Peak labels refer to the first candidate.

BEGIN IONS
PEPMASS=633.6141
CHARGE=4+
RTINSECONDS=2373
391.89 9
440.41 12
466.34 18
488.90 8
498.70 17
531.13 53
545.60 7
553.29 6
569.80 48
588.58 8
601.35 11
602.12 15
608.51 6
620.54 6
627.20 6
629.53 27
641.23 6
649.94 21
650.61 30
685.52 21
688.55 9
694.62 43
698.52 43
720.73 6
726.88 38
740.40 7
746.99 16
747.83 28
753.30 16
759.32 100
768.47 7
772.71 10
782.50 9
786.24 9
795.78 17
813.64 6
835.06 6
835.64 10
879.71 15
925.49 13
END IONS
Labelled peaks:
y13^3	466.34
y15^3 or b5-18	531.13
y11^2	601.35
b12-18^2	608.51
y12^2	649.94
y13^2	698.52
y21^3	726.88
y14^2	746.99
y6	768.47
y15^2	795.78
y17^2	879.71
b9-17	925.49
Best hit: QEPPPPKPAPPPPPPPAAARPLRR
Reliability: 90%
PTMs: none
Molecular formula: C117H187N35O28
Mass error: -0.5 ppm
Explained intensity: 35%
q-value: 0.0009
Source protein: Troponin I, cardiac muscle (TNNI3, A0ABM5EI20)
Observed mass: 2530.427 Da
Residues whose order the peaks leave open: Q1-P3, P4-K7, P8-A9, P14-A18, A19-R24

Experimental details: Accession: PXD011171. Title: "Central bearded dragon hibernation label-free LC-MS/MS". The biological material was derived from Pogona vitticeps. Proteolytic enzyme: trypsin. Acquired on Orbitrap Fusion Lumos. Fragment masses are of low resolution, good to about 0.5 m/z.